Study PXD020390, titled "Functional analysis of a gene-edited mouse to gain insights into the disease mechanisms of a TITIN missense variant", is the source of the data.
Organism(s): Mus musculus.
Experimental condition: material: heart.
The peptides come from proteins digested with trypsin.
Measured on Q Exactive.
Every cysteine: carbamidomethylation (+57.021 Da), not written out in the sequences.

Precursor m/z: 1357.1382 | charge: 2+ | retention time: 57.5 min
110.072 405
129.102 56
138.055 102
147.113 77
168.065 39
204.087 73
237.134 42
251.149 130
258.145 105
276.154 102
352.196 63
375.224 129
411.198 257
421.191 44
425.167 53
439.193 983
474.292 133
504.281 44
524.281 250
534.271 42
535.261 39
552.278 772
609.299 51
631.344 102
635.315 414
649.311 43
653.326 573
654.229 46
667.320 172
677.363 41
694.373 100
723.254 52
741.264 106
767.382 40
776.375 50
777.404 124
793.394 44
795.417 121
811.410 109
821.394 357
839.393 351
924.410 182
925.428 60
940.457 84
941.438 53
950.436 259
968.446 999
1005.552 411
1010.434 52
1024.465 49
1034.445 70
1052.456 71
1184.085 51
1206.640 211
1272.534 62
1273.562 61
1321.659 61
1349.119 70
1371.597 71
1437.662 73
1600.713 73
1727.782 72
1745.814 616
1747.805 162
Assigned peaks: 147.113 (y1 +K) | 276.154 (y2 +E) | 375.224 (y3 +V) | 474.292 (y4 +V) | 694.373 (y6 +GY) | 795.417 (y7 +T) | 1005.552 (y9 +PL) | 1206.640 (y12 +GGS) | 1321.659 (y13 +D) | 776.375 (y15^2 +DD) | 1745.814 (y17 +PP) | 439.193 (b4) | 552.278 (b5 +L) | 653.326 (b6 +T) | 839.393 (b7 +W) | 968.446 (b8 +E) | 1010.434 (b19^2) | 129.102 (y1-H2O) | 258.145 (y2-H2O) | 677.363 (y6-NH3) | 777.404 (y7-H2O) | 1727.782 (y17-H2O) | 421.191 (b4-H2O) | 534.271 (b5-H2O) | 635.315 (b6-H2O) | 821.394 (b7-H2O) | 950.436 (b8-H2O) | 411.198 (a4) | 524.281 (a5) | 811.410 (a7) | 940.457 (a8) | 237.134 (int. VH) | 251.149 (int. HL) | 352.196 (int. HLT) | 425.167 (int. PPDD) | 631.344 (int. PLTGYV) | 110.072 (Imm-H)
Proposed sequence: DSVHLTWEPPDDDGGSPLTGYVVEK
Reliability: 99%
Other contenders: none found
Modifications: none
Chemical formula: C120H177N29O43
Calculated monoisotopic mass: 2712.2555 Da
Precursor error: +2.3 ppm
Share of listed intensity explained: 82%
Cleavages seen: 15 of 24
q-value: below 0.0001
Protein match: Titin (Ttn, A2ASS6)
Position in protein: 15291-15315
Taxon: Mus musculus
Measured neutral mass: 2712.262 Da
Residues the ladder does not order: D1-H4, G14-S16, P17-L18, G20-Y21